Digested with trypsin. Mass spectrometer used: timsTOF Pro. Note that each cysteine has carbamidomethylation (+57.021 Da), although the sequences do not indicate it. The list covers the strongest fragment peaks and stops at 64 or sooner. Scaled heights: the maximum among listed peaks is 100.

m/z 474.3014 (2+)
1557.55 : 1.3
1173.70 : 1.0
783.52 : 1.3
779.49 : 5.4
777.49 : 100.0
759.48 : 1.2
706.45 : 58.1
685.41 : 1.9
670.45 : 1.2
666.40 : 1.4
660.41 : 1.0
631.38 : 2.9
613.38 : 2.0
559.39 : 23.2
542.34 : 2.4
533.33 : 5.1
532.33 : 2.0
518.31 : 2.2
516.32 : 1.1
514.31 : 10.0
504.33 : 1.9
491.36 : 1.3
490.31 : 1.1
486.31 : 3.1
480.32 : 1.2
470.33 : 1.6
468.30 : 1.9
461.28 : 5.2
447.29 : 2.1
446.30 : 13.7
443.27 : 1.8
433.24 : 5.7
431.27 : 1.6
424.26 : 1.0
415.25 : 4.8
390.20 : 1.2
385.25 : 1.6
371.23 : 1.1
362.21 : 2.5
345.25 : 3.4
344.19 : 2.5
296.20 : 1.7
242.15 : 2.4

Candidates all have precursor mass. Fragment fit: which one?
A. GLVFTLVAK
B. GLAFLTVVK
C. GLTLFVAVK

B; GLAFLTVVK.

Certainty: 99%
Annotated peaks: 242.15 b3; 345.25 y3; 362.21 int FLT; 433.24 int AFLT; 446.30 y4; 461.28 int FLTV; 559.39 y5; 706.45 y6; 759.48 y7-18; 777.49 y7